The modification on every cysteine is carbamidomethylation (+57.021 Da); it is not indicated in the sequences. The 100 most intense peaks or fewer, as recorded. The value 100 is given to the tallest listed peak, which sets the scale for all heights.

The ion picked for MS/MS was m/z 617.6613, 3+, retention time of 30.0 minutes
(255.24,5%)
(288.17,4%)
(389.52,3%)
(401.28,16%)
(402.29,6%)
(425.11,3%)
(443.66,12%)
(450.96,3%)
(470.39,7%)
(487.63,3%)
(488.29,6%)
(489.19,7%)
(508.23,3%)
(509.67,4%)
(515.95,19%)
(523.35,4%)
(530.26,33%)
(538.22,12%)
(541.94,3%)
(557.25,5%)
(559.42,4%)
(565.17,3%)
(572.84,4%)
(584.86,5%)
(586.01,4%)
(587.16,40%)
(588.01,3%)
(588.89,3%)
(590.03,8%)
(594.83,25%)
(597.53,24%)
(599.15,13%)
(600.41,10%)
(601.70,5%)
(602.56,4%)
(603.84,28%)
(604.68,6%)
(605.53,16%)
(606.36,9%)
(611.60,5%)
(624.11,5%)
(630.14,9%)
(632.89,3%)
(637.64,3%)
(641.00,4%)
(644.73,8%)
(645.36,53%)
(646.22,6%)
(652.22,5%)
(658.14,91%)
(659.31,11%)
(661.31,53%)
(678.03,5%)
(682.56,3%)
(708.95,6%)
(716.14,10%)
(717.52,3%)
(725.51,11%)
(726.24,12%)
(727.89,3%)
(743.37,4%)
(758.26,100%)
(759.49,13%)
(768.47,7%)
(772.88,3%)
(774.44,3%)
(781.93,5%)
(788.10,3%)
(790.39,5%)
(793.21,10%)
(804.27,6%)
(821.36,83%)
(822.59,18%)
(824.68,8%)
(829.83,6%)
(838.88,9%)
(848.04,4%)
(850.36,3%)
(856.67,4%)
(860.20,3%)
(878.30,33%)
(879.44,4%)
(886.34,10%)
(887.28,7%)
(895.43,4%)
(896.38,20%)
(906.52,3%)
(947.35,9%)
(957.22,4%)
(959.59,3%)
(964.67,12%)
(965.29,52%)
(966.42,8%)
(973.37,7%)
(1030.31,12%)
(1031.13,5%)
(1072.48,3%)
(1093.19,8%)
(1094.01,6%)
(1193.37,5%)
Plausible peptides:
- RDESVAYGSKIDELIR (prob. 0.99)
Mods: none
Theoretical neutral mass: 1849.9534 Da
Error: +4.7 ppm
Explained intensity: 69%
Bonds covered: 12 of 15
Protein: Ribosome-binding factor A (rbfA, A0A2T5IK95)
Organism: Trichococcus patagoniensis
Observed mass: 1849.962 Da
Peak assignments: 288.17: y2, 401.28: y3, 402.29: y3 iso1, 443.66: y7^2, 515.95: y9^2, 530.26: y4, 538.22: b10-18^2, 587.16: b5, 588.01: b5 iso1, 594.83: b11-18^2, 597.53: y10^2, 603.84: b11^2, 630.14: a6, 632.89: y11^2, 645.36: y5, 646.22: y5 iso1, 658.14: b6, 659.31: b6 iso1, 661.31: b12^2, 726.24: b13^2 or y13^2, 758.26: y6, 790.39: y14^2, 793.21: a7, 804.27: b7-17, 821.36: b7, 838.88: b15^2 or y15-18^2, 848.04: y15^2, 878.30: b8, 879.44: b8 iso1, 886.34: y7, 887.28: y7 iso1, 947.35: b9-18, 965.29: b9, 966.42: b9 iso1, 973.37: y8, 1030.31: y9, 1031.13: y9 iso1

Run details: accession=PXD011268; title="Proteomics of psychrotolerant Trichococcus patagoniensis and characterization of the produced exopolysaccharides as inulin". Taxonomy: Trichococcus patagoniensis. Cells lysed by French press; 40 µg protein run briefly on SDS gel, Coomassie stained, reduced and carbamidomethylated, cut into 4 slices, in-gel trypsin digestion; nanoLC–LTQ-Orbitrap XL MS/MS. Protease: trypsin. Frag. method: CID. Low-resolution MS/MS; allow 0.5 m/z on fragment masses.